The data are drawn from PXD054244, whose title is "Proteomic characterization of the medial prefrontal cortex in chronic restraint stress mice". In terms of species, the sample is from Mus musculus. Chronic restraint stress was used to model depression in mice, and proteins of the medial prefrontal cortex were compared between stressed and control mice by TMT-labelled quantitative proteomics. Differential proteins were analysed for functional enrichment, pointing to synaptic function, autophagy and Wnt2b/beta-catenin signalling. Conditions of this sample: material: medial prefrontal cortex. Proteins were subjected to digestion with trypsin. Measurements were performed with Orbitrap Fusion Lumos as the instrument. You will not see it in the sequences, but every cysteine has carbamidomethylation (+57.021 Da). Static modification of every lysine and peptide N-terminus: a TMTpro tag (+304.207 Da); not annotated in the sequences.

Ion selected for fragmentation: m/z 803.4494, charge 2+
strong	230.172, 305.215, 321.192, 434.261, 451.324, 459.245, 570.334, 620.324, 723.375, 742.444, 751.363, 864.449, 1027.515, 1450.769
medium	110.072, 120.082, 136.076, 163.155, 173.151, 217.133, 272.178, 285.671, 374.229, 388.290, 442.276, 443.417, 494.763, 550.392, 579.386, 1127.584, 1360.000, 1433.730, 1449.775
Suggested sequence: EGEMIYQK (prob. 99%)
Calculated mass: 1604.8729 Da
Error: +7.0 ppm
Intensity explained: 52%
Bonds covered: 6 of 7
Protein's organism: Mus musculus
Order not fixed by the main ion series: G2-E3
Labelled peaks: 136.076 Y immonium | 305.215 cleaved tag | 434.261 b1 | 451.324 y1 | 579.386 y2 | 620.324 b3 | 723.375 a4 | 742.444 y3 | 751.363 b4 | 864.449 b5 | 1027.515 b6